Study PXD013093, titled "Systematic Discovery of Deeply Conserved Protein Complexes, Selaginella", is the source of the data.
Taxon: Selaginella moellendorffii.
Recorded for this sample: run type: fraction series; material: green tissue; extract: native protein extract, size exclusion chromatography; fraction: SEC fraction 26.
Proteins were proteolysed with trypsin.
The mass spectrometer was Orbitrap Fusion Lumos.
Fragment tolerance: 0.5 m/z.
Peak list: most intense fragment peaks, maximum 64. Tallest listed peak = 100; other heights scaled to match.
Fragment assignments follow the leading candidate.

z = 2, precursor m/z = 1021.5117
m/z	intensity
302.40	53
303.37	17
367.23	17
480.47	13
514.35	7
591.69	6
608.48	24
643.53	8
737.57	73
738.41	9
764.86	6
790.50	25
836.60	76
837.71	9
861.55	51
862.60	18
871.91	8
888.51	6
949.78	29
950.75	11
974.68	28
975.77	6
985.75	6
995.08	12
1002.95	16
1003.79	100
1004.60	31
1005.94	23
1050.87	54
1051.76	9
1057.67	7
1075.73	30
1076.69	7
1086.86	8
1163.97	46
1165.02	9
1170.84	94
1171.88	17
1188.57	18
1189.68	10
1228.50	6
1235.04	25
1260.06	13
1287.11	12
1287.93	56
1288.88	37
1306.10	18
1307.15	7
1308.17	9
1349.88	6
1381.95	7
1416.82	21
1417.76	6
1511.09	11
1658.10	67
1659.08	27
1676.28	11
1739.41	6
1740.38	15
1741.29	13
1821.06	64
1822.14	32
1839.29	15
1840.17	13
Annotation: no assignments
Matches: no peptide assigned
Observed mass: 2041.009 Da